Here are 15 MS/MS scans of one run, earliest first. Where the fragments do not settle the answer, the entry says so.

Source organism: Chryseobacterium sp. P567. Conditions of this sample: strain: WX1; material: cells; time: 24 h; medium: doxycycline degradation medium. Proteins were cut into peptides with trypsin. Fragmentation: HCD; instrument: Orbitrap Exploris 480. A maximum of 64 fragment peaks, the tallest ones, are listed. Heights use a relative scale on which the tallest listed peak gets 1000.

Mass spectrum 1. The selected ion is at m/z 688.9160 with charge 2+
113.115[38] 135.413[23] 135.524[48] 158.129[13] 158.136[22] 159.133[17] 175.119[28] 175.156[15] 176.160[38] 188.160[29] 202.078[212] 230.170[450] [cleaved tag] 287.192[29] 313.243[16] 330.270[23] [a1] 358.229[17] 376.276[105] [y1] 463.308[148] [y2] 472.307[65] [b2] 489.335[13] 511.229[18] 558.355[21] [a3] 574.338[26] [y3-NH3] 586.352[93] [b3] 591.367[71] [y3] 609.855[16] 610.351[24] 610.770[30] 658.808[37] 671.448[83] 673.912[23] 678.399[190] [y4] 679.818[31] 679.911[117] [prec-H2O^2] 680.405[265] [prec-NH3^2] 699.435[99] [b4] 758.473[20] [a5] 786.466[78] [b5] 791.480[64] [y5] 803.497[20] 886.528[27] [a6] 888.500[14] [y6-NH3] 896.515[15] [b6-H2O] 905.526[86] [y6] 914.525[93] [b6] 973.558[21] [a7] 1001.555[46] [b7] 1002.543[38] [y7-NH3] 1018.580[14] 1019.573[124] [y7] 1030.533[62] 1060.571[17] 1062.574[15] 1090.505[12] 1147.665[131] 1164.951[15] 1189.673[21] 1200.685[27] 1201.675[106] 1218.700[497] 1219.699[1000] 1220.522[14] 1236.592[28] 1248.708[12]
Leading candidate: K[TMT6plex]NNLSQSK[TMT6plex]
Confidence: weak, 60%
Not ruled out: [TMT6plex]-KNNLSQSK[TMT6plex] (very weak, 35%)
From protein: Large ribosomal subunit protein bL21 (rplU, A0A411DPG2) | Residues: 142-149 | Neutral mass: 1375.817 Da

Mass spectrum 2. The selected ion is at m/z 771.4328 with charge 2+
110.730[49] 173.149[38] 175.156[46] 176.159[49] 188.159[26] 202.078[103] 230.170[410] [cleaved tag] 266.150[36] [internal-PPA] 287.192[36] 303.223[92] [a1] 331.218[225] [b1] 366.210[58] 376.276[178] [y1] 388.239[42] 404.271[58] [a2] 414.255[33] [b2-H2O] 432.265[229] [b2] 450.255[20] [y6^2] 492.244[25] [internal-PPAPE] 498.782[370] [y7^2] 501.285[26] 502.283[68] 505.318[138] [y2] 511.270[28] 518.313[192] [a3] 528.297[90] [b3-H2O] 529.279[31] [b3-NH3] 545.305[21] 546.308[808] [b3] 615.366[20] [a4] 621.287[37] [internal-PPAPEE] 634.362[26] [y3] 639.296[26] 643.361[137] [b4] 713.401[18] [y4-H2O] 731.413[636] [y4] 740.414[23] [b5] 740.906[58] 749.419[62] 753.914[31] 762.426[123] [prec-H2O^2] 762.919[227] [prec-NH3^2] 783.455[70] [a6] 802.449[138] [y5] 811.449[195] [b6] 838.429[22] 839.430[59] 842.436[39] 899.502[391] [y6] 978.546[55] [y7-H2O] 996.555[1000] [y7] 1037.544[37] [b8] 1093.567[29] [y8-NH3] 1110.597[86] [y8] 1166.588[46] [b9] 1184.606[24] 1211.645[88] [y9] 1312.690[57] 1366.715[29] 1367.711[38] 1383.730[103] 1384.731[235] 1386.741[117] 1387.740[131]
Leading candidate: [TMT6plex]-TTNPPAPEEK[TMT6plex]
Confidence: very strong, 99%
Formula: C62[13C]8H114N14[15N]2O22 | Neutral mass: 1540.851 Da | Order not fixed by the main ion series: none

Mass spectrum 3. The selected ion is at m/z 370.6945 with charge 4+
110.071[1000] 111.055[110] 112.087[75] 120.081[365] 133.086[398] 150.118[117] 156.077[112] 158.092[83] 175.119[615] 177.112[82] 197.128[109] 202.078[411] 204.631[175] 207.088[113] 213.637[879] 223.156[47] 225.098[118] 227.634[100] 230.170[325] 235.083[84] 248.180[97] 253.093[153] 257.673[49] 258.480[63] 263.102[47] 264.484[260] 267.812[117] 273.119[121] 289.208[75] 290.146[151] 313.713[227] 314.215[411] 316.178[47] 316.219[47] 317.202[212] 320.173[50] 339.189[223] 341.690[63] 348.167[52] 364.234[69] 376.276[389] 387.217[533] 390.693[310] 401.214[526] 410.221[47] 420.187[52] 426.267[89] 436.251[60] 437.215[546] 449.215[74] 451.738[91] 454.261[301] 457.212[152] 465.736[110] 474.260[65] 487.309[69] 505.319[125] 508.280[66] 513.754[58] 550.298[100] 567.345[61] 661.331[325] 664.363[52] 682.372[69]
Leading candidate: not identified
Neutral mass: 1478.749 Da

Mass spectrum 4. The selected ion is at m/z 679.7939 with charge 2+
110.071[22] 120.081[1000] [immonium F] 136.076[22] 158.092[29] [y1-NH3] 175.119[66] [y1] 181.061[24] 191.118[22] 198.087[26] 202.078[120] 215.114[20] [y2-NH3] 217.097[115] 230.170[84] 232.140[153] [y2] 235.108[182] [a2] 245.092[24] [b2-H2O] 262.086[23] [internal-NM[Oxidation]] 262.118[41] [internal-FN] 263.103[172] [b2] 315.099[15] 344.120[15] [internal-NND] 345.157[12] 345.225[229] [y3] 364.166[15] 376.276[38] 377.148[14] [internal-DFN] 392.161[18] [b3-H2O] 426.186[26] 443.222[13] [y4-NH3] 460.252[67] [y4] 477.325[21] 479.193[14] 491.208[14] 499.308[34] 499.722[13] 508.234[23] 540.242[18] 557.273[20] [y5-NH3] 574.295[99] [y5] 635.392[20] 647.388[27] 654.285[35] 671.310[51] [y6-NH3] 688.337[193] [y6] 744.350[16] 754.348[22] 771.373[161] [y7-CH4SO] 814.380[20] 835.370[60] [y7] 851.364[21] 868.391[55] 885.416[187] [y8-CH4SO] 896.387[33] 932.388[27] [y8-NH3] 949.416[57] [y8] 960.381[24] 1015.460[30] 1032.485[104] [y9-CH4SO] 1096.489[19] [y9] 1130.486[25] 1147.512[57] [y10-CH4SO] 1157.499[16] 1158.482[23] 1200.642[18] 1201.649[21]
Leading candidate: FDFNM[Oxidation]NNDLGR
Confidence: very strong, 99%
Formula: C57H83N17O20S | Neutral mass: 1357.573 Da | Order not fixed by the main ion series: F1-D2

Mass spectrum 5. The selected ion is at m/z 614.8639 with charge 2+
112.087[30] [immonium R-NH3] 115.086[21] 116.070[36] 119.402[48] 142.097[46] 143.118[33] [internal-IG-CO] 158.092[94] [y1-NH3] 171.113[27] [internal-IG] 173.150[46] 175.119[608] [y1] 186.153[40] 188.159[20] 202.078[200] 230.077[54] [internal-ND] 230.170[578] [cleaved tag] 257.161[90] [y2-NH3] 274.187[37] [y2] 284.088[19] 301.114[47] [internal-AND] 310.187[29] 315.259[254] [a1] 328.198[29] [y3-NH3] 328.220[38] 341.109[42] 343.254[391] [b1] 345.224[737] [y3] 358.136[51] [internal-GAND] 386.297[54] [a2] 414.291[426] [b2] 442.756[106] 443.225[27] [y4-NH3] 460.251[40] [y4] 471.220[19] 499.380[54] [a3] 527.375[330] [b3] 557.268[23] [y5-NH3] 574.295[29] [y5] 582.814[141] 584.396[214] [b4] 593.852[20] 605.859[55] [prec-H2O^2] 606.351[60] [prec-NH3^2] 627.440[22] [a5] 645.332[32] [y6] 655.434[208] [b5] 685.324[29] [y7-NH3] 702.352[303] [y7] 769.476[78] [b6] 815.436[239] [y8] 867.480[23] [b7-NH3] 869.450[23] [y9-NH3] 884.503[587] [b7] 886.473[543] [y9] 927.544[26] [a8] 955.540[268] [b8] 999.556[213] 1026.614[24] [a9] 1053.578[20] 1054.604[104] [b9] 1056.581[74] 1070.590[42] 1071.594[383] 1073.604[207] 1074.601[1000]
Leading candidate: [TMT6plex]-LAIGANDAVR
Confidence: very strong, 99%
Formula: C50[13C]4H94N15[15N]O16 | Neutral mass: 1227.713 Da | Order not fixed by the main ion series: none

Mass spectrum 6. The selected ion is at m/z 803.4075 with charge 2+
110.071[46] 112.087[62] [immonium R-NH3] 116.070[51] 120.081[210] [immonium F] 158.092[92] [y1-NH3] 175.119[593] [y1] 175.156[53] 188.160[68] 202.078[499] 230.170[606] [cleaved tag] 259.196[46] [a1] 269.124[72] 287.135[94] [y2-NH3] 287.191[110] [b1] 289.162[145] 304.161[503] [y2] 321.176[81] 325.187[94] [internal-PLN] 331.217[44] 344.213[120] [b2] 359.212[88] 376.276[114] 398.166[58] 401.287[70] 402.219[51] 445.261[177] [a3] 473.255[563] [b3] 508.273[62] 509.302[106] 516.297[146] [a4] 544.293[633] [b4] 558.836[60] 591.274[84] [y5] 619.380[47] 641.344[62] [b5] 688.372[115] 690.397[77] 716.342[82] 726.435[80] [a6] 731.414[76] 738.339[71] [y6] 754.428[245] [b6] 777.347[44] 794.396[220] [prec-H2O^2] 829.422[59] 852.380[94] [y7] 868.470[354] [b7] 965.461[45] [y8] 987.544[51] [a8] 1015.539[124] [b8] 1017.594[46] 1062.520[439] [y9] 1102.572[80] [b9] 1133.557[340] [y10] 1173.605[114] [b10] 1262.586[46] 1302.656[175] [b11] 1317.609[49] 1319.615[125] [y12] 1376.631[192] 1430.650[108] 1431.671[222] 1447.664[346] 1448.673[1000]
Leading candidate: [TMT6plex]-GGEAPLNFSAEER
Confidence: very strong, 99%
Formula: C66[13C]4H109N18[15N]O24 | From protein: Large ribosomal subunit protein bL25 (rplY, A0A1Z3W7D0) | Residues: 34-46 | Neutral mass: 1604.800 Da | Order not fixed by the main ion series: none

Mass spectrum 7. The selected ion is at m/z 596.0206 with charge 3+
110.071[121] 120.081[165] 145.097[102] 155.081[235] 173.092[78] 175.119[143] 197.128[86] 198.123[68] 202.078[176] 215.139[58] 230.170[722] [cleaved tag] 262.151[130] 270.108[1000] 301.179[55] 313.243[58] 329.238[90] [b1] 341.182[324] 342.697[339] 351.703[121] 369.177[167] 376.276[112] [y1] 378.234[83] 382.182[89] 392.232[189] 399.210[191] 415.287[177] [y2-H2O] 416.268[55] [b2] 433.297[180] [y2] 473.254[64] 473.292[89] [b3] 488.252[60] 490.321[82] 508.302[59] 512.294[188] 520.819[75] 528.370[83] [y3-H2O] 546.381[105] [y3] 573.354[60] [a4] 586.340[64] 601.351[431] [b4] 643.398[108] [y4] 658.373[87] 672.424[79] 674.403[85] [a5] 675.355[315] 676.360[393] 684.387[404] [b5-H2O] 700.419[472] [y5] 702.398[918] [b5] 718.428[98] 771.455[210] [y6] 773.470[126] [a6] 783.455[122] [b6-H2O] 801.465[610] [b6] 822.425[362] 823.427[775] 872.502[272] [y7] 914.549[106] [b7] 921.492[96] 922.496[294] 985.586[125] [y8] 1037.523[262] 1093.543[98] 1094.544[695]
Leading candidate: [TMT6plex]-VSGQTVITAGD[Dehydrated]LGK[TMT6plex]
Confidence: strong, 90%
Formula: C73[13C]8H138N18[15N]2O24 | Neutral mass: 1785.040 Da | Order not fixed by the main ion series: none

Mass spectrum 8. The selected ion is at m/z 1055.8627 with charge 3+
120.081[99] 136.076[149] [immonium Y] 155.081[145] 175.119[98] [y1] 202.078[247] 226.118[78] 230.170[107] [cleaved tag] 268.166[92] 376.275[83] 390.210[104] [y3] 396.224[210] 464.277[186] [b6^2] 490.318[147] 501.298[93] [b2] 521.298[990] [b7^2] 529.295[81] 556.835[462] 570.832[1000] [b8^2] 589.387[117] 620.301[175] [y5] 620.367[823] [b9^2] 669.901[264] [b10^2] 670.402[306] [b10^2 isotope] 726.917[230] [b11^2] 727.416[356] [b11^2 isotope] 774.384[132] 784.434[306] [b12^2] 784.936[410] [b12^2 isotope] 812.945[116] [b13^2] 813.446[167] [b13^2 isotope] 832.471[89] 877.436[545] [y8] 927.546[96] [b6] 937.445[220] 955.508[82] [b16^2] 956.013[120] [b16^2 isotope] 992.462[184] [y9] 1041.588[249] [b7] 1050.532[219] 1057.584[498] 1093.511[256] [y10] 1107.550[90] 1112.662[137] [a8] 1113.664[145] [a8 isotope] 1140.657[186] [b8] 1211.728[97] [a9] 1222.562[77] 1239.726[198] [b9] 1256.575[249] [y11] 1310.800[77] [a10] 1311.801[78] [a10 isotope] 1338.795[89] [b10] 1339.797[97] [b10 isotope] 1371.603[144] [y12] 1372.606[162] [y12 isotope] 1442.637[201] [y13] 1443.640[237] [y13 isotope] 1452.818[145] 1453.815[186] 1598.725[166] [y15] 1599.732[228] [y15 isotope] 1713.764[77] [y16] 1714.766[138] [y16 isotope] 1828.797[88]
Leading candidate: [TMT6plex]-RDALLENVVVNN[Deamidated]GVADYTDGSITENTR
Confidence: moderate, 80%
Not ruled out: [TMT6plex]-RDALLENVVVN[Deamidated]NGVADYTDGSITENTR (very weak, 15%)
From protein: Phosphoenolpyruvate carboxykinase (ATP) (pckA, A0A411DR61) | Residues: 301-327 | Neutral mass: 3164.566 Da

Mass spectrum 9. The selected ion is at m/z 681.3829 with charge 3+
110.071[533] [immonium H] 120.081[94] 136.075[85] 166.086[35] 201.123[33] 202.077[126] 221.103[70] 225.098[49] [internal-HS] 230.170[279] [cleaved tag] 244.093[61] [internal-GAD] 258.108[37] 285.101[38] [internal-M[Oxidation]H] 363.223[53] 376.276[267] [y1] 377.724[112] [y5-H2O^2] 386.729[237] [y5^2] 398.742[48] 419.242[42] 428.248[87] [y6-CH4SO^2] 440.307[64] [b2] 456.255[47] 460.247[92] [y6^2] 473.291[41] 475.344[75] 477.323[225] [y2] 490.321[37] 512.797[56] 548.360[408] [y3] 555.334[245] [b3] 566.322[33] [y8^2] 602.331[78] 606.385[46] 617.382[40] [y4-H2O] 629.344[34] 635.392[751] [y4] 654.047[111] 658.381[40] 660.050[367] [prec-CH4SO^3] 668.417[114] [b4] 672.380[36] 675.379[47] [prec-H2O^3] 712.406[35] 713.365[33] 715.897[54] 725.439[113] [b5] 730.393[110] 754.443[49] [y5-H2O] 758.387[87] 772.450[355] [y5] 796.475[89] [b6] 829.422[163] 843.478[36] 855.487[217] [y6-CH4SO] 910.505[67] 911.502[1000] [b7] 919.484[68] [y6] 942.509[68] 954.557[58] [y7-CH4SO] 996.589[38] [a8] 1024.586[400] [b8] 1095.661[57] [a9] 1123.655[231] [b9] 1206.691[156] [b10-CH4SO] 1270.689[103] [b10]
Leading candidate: [TMT6plex]-PIDLGADIVM[Oxidation]HSATK[TMT6plex]
Confidence: very strong, 99%
Formula: C84[13C]8H154N20[15N]2O27S | Neutral mass: 2041.127 Da | Order not fixed by the main ion series: P1-I2

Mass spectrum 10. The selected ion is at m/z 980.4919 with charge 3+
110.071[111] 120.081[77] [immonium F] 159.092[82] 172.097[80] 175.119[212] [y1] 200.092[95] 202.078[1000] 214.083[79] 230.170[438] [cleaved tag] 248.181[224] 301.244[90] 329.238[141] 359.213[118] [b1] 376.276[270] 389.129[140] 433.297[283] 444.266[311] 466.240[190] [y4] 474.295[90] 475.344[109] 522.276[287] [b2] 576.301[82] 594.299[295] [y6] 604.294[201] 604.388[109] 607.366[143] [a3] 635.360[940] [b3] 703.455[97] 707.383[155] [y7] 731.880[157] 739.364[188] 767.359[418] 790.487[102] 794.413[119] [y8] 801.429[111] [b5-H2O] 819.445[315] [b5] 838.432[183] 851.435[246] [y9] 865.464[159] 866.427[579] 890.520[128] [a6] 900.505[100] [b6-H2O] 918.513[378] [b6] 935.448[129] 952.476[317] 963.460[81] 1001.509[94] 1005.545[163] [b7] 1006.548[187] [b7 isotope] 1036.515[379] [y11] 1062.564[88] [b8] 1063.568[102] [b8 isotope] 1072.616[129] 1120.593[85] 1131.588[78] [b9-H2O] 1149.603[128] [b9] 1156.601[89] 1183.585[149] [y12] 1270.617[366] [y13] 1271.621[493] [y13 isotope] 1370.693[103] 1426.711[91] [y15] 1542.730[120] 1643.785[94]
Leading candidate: [TMT6plex]-EYLPSVSGSM[Oxidation]TNGVSFGQGSLGAGSFR as its M+2 isotope
Confidence: moderate, 65%
Not ruled out: [TMT6plex]-EYLPSVSGSM[Oxidation]TN[Deamidated]GVSFGQGSLGAGSFR as its M+1 isotope (very weak, 25%)
From protein: TolC family protein (EU348_18935, A0A411DS24) | Residues: 58-84 | Neutral mass: 2938.454 Da (M+2 peak)

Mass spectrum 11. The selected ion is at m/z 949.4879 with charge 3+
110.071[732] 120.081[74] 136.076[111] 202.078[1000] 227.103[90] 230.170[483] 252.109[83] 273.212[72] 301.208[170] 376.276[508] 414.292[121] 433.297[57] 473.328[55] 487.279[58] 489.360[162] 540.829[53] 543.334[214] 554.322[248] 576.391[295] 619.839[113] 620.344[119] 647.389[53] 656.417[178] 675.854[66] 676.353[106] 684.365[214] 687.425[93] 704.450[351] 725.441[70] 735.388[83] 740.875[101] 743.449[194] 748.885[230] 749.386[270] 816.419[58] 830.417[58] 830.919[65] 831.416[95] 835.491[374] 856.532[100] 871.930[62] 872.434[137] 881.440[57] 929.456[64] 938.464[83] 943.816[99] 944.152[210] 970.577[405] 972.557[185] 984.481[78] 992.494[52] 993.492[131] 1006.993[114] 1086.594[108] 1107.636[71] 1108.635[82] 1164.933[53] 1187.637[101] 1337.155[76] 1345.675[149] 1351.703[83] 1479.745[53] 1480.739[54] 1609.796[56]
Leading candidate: not identified
Neutral mass: 2845.442 Da

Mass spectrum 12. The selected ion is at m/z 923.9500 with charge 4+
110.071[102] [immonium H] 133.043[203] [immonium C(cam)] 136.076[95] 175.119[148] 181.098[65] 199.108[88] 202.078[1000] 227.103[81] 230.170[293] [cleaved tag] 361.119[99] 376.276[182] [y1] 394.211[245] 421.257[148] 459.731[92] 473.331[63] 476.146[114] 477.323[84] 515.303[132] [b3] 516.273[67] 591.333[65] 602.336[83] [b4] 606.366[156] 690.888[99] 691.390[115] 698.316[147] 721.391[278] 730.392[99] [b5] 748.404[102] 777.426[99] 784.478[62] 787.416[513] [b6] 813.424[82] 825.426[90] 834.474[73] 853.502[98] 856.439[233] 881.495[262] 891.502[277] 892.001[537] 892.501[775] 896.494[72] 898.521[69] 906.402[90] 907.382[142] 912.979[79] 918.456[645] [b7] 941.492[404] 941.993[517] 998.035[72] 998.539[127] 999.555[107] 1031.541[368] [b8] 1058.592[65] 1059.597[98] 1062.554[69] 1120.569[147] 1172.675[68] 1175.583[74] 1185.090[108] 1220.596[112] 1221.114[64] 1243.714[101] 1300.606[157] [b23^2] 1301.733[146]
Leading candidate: [TMT6plex]-GEVSQGMIC[Carbamidomethyl]AEDELGLSDDHGGIMVLDEEK[TMT6plex] as its M+1 isotope
Confidence: strong, 90%
Formula: C148[13C]8H253N37[15N]2O57S3 | From protein: Phenylalanine--tRNA ligase beta subunit (pheT, A0AAJ1R589) | Residues: 119-148 | Neutral mass: 3691.771 Da (M+1 peak) | Order not fixed by the main ion series: G1-V3, C9-I23, M24-E29

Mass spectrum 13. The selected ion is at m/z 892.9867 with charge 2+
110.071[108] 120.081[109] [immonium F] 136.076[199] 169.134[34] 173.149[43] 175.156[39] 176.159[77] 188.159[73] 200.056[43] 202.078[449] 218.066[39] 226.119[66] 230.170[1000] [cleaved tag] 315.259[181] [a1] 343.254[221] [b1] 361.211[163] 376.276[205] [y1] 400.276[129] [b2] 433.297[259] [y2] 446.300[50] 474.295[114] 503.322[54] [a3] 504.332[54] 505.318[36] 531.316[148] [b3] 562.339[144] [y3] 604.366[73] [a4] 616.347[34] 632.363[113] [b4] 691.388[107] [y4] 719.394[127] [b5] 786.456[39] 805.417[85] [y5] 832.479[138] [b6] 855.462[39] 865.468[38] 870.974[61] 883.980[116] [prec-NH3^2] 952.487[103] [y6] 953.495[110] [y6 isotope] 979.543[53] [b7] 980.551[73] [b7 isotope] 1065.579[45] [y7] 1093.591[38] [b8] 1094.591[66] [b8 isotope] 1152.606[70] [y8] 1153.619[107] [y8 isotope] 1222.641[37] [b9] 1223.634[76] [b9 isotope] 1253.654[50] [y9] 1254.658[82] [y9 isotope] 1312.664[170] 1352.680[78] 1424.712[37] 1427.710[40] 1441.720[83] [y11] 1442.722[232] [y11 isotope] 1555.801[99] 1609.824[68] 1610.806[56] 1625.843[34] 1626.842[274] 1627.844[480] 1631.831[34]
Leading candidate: [TMT6plex]-IGMTSLFNEEGK[TMT6plex] as its M+1 isotope
Confidence: very strong, 99%
Formula: C73[13C]8H132N16[15N]2O24S | From protein: Large ribosomal subunit protein uL3 (rplC, A0A1Z3W7B3) | Residues: 9-20 | Neutral mass: 1783.959 Da (M+1 peak) | Order not fixed by the main ion series: none

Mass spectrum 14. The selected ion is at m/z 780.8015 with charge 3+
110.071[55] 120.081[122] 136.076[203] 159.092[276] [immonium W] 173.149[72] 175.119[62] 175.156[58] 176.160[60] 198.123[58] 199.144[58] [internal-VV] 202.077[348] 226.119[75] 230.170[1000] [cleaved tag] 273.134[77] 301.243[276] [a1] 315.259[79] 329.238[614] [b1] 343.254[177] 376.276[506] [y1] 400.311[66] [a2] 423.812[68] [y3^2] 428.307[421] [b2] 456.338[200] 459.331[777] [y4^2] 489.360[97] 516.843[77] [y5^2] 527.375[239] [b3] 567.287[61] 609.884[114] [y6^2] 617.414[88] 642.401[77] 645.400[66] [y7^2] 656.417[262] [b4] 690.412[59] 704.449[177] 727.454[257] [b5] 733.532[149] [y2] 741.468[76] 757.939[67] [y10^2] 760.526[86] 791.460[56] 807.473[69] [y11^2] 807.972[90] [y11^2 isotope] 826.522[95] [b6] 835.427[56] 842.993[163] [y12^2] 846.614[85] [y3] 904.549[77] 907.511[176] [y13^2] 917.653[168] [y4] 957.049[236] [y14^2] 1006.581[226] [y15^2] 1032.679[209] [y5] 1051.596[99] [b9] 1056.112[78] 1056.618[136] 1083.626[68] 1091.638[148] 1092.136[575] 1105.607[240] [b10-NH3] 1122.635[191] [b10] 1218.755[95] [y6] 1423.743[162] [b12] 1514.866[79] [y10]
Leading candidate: [TMT6plex]-VVVEAVN[Ammonia-loss]GAAWDALK[TMT6plex]K[TMT6plex]
Confidence: moderate, 70%
Neutral mass: 2339.383 Da

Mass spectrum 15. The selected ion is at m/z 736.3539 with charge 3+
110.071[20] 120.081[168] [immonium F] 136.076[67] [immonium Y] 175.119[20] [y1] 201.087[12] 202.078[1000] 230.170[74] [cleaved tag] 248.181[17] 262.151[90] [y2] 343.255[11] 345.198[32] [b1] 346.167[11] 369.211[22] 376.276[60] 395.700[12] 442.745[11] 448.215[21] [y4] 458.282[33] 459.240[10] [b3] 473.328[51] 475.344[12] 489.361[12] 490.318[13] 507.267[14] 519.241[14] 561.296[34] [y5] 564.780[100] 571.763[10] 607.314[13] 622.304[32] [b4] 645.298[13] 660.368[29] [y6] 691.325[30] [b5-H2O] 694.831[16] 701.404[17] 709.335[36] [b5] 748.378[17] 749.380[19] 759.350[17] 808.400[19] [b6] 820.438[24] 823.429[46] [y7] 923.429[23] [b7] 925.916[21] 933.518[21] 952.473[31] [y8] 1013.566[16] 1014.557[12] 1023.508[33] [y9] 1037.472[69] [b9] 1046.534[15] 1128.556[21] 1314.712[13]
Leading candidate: [TMT6plex]-N[Deamidated]GGYSVDGGFAEYVIADSR
Confidence: very strong, 99%
Formula: C94[13C]4H144N23[15N]O34 | Neutral mass: 2206.040 Da | Order not fixed by the main ion series: A16-D17